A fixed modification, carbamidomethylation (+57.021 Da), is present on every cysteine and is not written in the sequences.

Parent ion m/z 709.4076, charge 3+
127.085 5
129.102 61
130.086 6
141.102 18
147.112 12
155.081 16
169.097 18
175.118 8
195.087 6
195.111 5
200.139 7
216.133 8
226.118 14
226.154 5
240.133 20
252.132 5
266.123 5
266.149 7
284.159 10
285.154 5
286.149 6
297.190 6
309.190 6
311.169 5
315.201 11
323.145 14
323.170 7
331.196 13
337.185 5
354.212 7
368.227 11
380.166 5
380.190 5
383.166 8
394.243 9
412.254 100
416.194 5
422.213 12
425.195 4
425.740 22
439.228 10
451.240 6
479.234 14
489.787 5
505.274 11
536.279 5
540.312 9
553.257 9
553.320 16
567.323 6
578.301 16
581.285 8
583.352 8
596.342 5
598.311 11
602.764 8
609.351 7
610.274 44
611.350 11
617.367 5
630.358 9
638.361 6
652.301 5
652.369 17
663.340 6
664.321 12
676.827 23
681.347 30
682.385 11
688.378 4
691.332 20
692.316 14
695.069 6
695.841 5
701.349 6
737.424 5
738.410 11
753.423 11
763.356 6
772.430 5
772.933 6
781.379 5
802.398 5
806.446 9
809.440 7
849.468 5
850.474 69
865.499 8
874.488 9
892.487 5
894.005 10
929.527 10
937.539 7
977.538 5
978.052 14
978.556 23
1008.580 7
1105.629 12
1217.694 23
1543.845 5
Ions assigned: 129.102 [y1-H2O], 130.086 [y1-NH3], 147.112 [y1], 200.139 [y2-H2O], 226.118 [internal PAG], 240.133 [internal PAA], 252.132 [b2-NH3], 266.149 [internal APP], 297.190 [y3-H2O], 311.169 [internal PAAA], 315.201 [y3], 323.170 [b3-NH3], 337.185 [internal APPA], 368.227 [internal KPAA], 380.190 [b4-NH3], 394.243 [y4-H2O], 412.254 [y4], 425.740 [y10++], 439.228 [internal PAAAGA], 489.787 [y11++], 540.312 [y6], 596.342 [y20+++], 609.351 [y14++], 611.350 [y7], 630.358 [b13-NH3++], 652.369 [y22+++], 682.385 [y8], 753.423 [y9], 849.468 [b19-NH3++], 850.474 [y10], 865.499 [y19++], 892.487 [b9-NH3], 894.005 [y20++], 929.527 [y21++], 978.052 [y22++], 978.556 [y22++ 13C], 1217.694 [y14]
Interpretation: [Carbamyl]-KPAGPSISKPAAKPAAAGAPPAK
Certainty: 99%
Modifications: carbamylation on the N-terminus; Formula: C95H160N28O27; Bond coverage: 14 of 22; Order not fixed by the main ion series: P5-K9, P10-A12, G18-A19, P21-A22

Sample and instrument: Material from Homo sapiens was analysed. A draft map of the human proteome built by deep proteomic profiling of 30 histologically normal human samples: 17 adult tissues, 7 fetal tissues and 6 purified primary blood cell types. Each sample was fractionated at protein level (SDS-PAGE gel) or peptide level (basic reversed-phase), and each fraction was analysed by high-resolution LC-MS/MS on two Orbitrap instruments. Recorded for this sample: clinical group: histologically normal; time: fetal; material: testis; extract: basic reversed-phase peptide fractionation; method: basic reversed-phase fractionation, LTQ Orbitrap Elite; fraction: 21. Digestion protease: trypsin. Fragmentation mode: HCD.